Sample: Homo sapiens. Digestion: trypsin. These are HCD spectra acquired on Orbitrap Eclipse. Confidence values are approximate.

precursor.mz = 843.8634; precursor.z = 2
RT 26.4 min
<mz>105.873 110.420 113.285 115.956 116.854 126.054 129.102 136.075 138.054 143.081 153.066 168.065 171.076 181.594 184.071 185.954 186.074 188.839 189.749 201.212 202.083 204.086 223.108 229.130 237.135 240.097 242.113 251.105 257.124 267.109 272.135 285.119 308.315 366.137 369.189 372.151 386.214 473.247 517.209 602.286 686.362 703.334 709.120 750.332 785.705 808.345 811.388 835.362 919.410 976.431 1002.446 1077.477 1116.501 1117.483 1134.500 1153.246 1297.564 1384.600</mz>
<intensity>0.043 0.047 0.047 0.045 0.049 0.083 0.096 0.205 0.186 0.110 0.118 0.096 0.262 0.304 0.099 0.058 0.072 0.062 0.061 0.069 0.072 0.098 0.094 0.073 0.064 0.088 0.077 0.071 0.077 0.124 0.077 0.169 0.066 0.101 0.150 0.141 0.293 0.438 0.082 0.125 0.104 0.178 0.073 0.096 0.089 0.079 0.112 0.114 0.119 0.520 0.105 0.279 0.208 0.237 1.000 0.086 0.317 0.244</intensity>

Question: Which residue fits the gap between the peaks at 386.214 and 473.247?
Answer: The gap comes to 87.033. The residue that fits is serine (S), residue mass 87.032.

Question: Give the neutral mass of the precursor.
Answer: 1685.712 Da, which is the difference m/z − 1.00728 multiplied by 2.

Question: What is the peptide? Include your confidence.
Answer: GGSTSYGTGSETESPRN (firm, 99%)

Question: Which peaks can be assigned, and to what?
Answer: y11 at 1134.50, y9 at 976.43, y4 at 473.25, y12 at 1297.56, y3 at 386.21, y10 at 1077.48, y13 at 1384.60, y11-NH3 at 1117.48, Y immonium at 136.08, y6 at 703.33, b4-H2O at 285.12, y3-NH3 at 369.19, b5-H2O at 372.15, y5 at 602.29, y8 at 919.41, b3-H2O at 184.07, int. SY-CO at 223.11, y2-NH3 at 272.14, b3 at 202.08, int. SY at 251.11

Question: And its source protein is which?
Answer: Fibrinogen alpha chain (FGA, P02671), residues 272 to 288.

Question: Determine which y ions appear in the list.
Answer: y3, y4, y5, y6, y8, y9, y10, y11, y12 and y13.